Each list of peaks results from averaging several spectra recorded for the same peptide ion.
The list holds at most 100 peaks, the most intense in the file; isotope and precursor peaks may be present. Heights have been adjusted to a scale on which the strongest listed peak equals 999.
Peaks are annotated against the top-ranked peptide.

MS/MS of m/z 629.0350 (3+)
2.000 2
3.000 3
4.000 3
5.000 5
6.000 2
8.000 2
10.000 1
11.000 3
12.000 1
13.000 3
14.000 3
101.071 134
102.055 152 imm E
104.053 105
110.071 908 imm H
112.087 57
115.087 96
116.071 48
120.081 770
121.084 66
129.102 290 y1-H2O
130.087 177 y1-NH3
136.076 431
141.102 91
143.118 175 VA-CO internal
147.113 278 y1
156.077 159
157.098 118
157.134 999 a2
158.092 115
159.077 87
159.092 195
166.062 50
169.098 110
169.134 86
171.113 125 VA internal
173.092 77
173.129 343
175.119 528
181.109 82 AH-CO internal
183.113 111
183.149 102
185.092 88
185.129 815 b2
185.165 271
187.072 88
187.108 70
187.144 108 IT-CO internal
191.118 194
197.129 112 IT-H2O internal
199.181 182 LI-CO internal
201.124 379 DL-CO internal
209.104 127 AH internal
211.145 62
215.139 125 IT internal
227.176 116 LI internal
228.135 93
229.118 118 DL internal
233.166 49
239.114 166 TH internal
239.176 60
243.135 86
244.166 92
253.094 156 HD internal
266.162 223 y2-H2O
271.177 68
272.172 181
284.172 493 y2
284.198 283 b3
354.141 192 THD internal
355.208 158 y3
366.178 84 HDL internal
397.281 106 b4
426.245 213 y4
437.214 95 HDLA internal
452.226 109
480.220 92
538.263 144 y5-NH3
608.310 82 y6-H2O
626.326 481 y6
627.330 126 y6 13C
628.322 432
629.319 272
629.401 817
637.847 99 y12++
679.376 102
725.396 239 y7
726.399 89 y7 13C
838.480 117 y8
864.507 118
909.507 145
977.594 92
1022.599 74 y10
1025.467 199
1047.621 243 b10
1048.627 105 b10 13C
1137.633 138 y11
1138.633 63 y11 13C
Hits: {"ALVLITHDLALVAEAAHK": 0.99}
Modified residues: none
Formula: C86H145N23O24
Calculated monoisotopic mass: 1884.0833 Da
Explained intensity: 55%
From protein: Dipeptide transport ATP-binding protein DppD (dppD, P0AAG0)
Order not fixed by the main ion series: A1-L2, I5-T6, L9-A10, A13-E14

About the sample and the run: Species of origin: Escherichia coli. MS2 fragmentation method: HCD.